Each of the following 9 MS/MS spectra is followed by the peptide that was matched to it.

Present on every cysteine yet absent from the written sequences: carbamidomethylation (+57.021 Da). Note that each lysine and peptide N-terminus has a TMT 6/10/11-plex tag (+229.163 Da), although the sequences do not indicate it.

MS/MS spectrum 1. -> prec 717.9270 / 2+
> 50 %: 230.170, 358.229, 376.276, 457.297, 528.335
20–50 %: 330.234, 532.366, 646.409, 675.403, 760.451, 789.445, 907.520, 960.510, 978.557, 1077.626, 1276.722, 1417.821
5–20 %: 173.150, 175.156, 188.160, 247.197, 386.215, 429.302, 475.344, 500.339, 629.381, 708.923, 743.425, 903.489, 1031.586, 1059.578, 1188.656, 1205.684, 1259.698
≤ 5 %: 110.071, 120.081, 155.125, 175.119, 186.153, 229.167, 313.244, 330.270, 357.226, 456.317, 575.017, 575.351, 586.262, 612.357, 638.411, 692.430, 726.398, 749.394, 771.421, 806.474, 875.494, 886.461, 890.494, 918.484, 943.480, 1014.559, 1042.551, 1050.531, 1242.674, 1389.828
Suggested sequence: QVAFNNGVK
P(correct): 99%
Next best: -
Peak assignments: imm(F) = 120.08 | tag ion = 230.17 | a(1) = 330.23 | b(1) = 358.23 | y(1) = 376.28 | a(2) = 429.30 | b(2) = 457.30 | y(2) = 475.34 | a(3) = 500.34 | b(3) = 528.34 | y(3) = 532.37 | y(4)-17 = 629.38 | y(4) = 646.41 | b(4) = 675.40 | precursor-18^2+ = 708.92 | y(5)-17 = 743.43 | y(5) = 760.45 | b(5) = 789.45 | a(6) = 875.49 | b(6)-17 = 886.46 | y(6)-17 = 890.49 | b(6) = 903.49 | y(6) = 907.52 | b(7)-17 = 943.48 | b(7) = 960.51 | y(7) = 978.56 | a(8) = 1031.59 | b(8)-17 = 1042.55 | b(8) = 1059.58 | y(8) = 1077.63

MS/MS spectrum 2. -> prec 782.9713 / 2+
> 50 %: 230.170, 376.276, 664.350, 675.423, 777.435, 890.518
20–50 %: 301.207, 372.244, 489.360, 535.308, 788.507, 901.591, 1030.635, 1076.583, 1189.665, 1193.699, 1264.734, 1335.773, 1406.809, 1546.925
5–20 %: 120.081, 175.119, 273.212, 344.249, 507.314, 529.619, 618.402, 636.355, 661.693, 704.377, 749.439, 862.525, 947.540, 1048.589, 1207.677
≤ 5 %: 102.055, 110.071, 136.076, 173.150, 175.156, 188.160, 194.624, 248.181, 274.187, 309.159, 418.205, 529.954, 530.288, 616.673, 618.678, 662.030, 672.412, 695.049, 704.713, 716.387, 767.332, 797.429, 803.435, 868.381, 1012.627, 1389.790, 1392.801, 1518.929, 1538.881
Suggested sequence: AAYELIGELK
P(correct): 99%
Next best: -
Peak assignments: imm(E) = 102.06 | imm(Y) = 136.08 | tag ion = 230.17 | a(1) = 273.21 | b(1) = 301.21 | a(2) = 344.25 | b(2) = 372.24 | y(1) = 376.28 | y(2) = 489.36 | a(3) = 507.31 | b(3) = 535.31 | y(3) = 618.40 | a(4) = 636.36 | b(4) = 664.35 | y(4) = 675.42 | a(5) = 749.44 | b(5) = 777.44 | y(5) = 788.51 | a(6) = 862.53 | b(6) = 890.52 | y(6) = 901.59 | b(7) = 947.54 | y(7)-18 = 1012.63 | y(7) = 1030.64 | a(8) = 1048.59 | b(8) = 1076.58 | b(9) = 1189.67 | y(8) = 1193.70 | y(9) = 1264.73

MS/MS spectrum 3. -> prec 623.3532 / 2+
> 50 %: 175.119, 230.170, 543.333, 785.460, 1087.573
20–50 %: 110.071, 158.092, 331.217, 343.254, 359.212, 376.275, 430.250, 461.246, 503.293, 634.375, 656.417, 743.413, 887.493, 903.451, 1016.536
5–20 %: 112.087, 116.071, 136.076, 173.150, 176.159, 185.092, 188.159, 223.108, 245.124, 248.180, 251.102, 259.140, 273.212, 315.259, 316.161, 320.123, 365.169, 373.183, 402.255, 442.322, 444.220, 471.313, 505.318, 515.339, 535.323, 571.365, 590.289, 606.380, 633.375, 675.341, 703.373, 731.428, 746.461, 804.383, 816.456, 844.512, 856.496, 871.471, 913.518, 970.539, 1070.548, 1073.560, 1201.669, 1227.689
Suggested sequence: EALIEAGGTR
P(correct): 99%
Next best: -
Peak assignments: imm(R-17) = 112.09 | y(1)-17 = 158.09 | y(1) = 175.12 | tag ion = 230.17 | y(2)-17 = 259.14 | y(3)-17 = 316.16 | a(1) = 331.22 | b(1) = 359.21 | y(4)-17 = 373.18 | a(2) = 402.26 | b(2) = 430.25 | y(5)-17 = 444.22 | y(5) = 461.25 | a(3) = 515.34 | b(3) = 543.33 | y(6) = 590.29 | b(4) = 656.42 | y(7) = 703.37 | b(5) = 785.46 | y(8) = 816.46 | b(6) = 856.50 | y(9) = 887.49 | b(7) = 913.52 | b(8) = 970.54

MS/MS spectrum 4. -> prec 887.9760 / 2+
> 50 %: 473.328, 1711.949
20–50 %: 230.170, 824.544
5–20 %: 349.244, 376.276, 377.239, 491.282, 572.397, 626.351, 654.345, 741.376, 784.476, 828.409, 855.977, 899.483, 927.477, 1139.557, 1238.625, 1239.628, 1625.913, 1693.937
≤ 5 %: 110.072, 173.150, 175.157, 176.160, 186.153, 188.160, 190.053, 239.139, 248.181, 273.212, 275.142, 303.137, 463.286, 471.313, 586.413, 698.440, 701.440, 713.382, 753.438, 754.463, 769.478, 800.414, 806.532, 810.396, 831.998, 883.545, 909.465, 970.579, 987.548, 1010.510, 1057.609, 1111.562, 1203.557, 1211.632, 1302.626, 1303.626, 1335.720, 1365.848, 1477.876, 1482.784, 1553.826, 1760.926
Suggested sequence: FNYSSVM(+15.99)EVPK
P(correct): 99%
Next best: -
Peak assignments: tag ion = 230.17 | a(1) = 349.24 | y(1) = 376.28 | b(1) = 377.24 | a(2) = 463.29 | y(2) = 473.33 | b(2) = 491.28 | y(3) = 572.40 | a(3) = 626.35 | b(3) = 654.35 | y(4) = 701.44 | a(4) = 713.38 | b(4) = 741.38 | y(5)-64 = 784.48 | a(5) = 800.41 | b(5)-18 = 810.40 | b(5) = 828.41 | precursor-64^2+ = 855.98 | y(6)-64 = 883.55 | a(6) = 899.48 | b(6)-18 = 909.47 | b(6) = 927.48 | y(7)-64 = 970.58 | b(7)-64 = 1010.51 | y(8)-64 = 1057.61 | b(8)-64 = 1139.56 | b(8) = 1203.56 | b(9)-64 = 1238.63 | b(9) = 1302.63

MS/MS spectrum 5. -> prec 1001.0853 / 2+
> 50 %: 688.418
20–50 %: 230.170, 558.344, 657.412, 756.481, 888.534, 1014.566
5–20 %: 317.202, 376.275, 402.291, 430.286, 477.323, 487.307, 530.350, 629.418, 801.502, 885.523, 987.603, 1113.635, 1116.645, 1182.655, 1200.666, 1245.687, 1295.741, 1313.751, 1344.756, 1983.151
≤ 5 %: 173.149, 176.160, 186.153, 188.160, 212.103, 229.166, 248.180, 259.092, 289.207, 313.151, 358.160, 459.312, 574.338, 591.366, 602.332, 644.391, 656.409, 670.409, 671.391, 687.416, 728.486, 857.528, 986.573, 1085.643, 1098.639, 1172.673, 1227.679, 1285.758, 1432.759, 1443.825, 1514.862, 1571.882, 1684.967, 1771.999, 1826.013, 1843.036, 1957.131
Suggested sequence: SLGAVVEEVSLPNTK
P(correct): 99%
Next best: -
Peak assignments: internal-PN = 212.10 | tag ion = 230.17 | internal-EE = 259.09 | a(1) = 289.21 | internal-PNT = 313.15 | b(1) = 317.20 | internal-VEE = 358.16 | y(1) = 376.28 | a(2) = 402.29 | b(2) = 430.29 | a(3) = 459.31 | y(2) = 477.32 | b(3) = 487.31 | a(4) = 530.35 | b(4) = 558.34 | y(3)-17 = 574.34 | y(3) = 591.37 | a(5) = 629.42 | b(5) = 657.41 | y(4)-18 = 670.41 | y(4)-17 = 671.39 | y(4) = 688.42 | a(6) = 728.49 | b(6) = 756.48 | y(5) = 801.50 | a(7) = 857.53 | b(7) = 885.52 | y(6) = 888.53 | a(8) = 986.57 | y(7) = 987.60 | b(8) = 1014.57 | a(9) = 1085.64 | y(8)-18 = 1098.64 | b(9) = 1113.64 | y(8) = 1116.65 | a(10) = 1172.67 | b(10)-18 = 1182.66 | b(10) = 1200.67 | y(9)-18 = 1227.68 | y(9) = 1245.69 | a(11) = 1285.76 | b(11)-18 = 1295.74 | b(11) = 1313.75 | y(10) = 1344.76 | y(11) = 1443.83 | y(12) = 1514.86 | y(13) = 1571.88 | y(14) = 1684.97

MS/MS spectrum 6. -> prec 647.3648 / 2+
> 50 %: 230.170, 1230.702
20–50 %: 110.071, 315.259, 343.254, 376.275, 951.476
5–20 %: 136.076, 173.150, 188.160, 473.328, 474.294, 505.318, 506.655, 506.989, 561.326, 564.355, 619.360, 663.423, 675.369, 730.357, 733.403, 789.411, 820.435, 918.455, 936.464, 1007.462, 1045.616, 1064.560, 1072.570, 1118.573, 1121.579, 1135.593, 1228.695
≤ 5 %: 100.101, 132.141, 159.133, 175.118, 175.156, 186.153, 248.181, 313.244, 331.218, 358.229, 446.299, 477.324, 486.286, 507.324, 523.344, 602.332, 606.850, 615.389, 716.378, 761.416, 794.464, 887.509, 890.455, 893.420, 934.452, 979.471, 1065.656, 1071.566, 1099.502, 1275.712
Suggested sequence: IMSNNEK
P(correct): 99%
Next best: -
Peak assignments: tag ion = 230.17 | a(1) = 315.26 | b(1) = 343.25 | y(1) = 376.28 | a(2) = 446.30 | b(2) = 474.29 | y(2) = 505.32 | b(3) = 561.33 | y(3)-17 = 602.33 | y(3) = 619.36 | b(4) = 675.37 | y(4)-17 = 716.38 | y(4) = 733.40 | a(5) = 761.42 | b(5) = 789.41 | y(5) = 820.44 | a(6) = 890.46 | b(6) = 918.46 | y(6)-17 = 934.45 | y(6) = 951.48

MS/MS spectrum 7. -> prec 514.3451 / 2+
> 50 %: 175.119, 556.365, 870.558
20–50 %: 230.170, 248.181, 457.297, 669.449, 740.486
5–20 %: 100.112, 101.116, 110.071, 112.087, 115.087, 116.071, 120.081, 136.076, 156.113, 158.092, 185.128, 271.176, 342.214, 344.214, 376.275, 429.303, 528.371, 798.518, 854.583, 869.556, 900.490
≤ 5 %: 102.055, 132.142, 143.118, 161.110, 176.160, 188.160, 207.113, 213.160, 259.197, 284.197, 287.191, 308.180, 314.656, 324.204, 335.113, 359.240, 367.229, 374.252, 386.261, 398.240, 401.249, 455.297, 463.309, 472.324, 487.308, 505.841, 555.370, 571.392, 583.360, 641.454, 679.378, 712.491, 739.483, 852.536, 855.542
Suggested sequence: GGIVLAIR
P(correct): 99%
Next best: -
Peak assignments: imm(R-17) = 112.09 | y(1)-17 = 158.09 | y(1) = 175.12 | internal-LA = 185.13 | internal-IV = 213.16 | tag ion = 230.17 | a(1) = 259.20 | y(2)-17 = 271.18 | internal-VLA = 284.20 | b(1) = 287.19 | y(3)-17 = 342.21 | b(2) = 344.21 | y(3) = 359.24 | a(3) = 429.30 | y(4)-17 = 455.30 | b(3) = 457.30 | y(4) = 472.32 | a(4) = 528.37 | b(4) = 556.37 | y(5) = 571.39 | a(5) = 641.45 | b(5) = 669.45 | a(6) = 712.49 | b(6) = 740.49

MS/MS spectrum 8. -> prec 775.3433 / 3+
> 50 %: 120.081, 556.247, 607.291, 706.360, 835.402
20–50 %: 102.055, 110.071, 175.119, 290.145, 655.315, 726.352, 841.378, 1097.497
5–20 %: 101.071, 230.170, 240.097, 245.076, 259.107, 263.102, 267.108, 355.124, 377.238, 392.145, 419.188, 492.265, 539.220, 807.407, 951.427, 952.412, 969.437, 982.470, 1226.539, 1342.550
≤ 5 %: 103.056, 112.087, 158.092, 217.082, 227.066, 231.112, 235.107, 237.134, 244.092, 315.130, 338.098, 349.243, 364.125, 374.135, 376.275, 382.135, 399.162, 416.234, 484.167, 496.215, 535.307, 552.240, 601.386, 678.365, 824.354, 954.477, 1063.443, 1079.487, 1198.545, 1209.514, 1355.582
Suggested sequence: FDDVEFDEEQDAVHEDR
P(correct): 99%
Next best: -
Peak assignments: imm(Q) = 101.07 | imm(E) = 102.06 | imm(H) = 110.07 | imm(R-17) = 112.09 | imm(F) = 120.08 | y(1)-17 = 158.09 | y(1) = 175.12 | internal-DE-28 = 217.08 | internal-DE-18 = 227.07 | tag ion = 230.17 | internal-FD-28 = 235.11 | internal-VH = 237.13 | internal-QD = 244.09 | internal-DE = 245.08 | internal-FD = 263.10 | internal-HE = 267.11 | y(2) = 290.15 | internal-QDA = 315.13 | a(1) = 349.24 | internal-HED-18 = 364.13 | internal-EFD-18 = 374.14 | b(1) = 377.24 | internal-HED = 382.14 | internal-EFD = 392.15 | y(3) = 419.19 | b(2) = 492.27 | y(4)-17 = 539.22 | y(4) = 556.25 | b(3) = 607.29 | y(5) = 655.32 | a(4) = 678.37 | b(4) = 706.36 | y(6) = 726.35 | a(5) = 807.41 | y(7)-17 = 824.35 | b(5) = 835.40 | y(7) = 841.38 | y(8)-18 = 951.43 | y(8)-17 = 952.41 | a(6) = 954.48 | y(8) = 969.44 | b(6) = 982.47 | b(7)-18 = 1079.49 | b(7) = 1097.50 | a(8) = 1198.55 | y(10)-18 = 1209.51 | b(8) = 1226.54 | y(11) = 1342.55 | b(9) = 1355.58

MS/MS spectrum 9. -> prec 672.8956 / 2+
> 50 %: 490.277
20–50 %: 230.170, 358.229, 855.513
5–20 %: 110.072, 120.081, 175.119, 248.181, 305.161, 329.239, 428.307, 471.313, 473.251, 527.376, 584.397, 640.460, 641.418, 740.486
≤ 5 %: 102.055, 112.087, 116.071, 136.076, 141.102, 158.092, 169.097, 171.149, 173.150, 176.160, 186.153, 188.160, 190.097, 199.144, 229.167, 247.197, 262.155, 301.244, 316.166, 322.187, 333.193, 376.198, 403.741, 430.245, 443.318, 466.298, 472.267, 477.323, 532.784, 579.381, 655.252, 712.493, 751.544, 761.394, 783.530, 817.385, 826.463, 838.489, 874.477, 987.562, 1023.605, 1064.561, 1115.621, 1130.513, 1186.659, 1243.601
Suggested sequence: QILGVDPAFR
P(correct): 99%
Next best: -
Peak assignments: imm(R-17) = 112.09 | imm(F) = 120.08 | internal-PA-28 = 141.10 | y(1)-17 = 158.09 | internal-PA = 169.10 | y(1) = 175.12 | tag ion = 230.17 | y(2)-17 = 305.16 | internal-PAF = 316.17 | y(2) = 322.19 | b(1) = 358.23 | y(3)-17 = 376.20 | a(2) = 443.32 | b(2) = 471.31 | y(4)-18 = 472.27 | y(4)-17 = 473.25 | y(4) = 490.28 | b(3) = 584.40 | b(4) = 641.42 | a(5) = 712.49 | b(5) = 740.49 | y(7) = 761.39 | b(6)-17 = 838.49 | b(6) = 855.51 | y(8) = 874.48 | y(9) = 987.56 | b(8) = 1023.61

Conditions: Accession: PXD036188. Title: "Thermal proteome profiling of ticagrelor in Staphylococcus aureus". The analysed material came from Staphylococcus aureus. The proteins underwent trypsin digestion. MS instrument: Q Exactive.